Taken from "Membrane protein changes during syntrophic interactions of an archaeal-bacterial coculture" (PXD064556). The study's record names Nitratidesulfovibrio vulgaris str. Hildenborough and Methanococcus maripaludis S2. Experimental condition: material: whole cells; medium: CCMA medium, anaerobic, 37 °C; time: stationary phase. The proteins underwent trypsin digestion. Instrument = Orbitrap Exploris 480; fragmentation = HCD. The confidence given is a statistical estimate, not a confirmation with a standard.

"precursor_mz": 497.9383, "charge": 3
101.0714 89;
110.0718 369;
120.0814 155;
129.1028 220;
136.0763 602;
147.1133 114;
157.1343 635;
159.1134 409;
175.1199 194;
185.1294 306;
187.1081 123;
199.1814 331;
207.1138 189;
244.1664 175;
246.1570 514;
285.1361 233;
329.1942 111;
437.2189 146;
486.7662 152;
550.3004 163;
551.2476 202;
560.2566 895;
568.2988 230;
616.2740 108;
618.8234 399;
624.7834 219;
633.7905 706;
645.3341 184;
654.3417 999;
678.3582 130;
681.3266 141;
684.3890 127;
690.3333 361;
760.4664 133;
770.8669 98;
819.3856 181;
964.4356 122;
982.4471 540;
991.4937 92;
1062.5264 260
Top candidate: ALATYLVNERDAR
Estimated confidence: 0.99
Molecular formula: C64H106N20O21; Mass error: +6.0 ppm; Share of listed intensity explained: 37%; Bonds covered: 6 of 12; Protein match: Cytochrome c family protein (DVU_2484, Q728W8); Residues: 416-428; Taxon: Nitratidesulfovibrio vulgaris; Neutral mass: 1490.793 Da; Residues the ladder does not order: A1-L2, L6-D11
Marked peaks:
175.1199: y1
246.1570: y2
486.7662: y8^2
568.2988: y9^2
618.8234: y10^2
654.3417: y11^2
185.1294: b2
645.3341: y11-18^2
157.1343: a2
136.0763: Imm-Y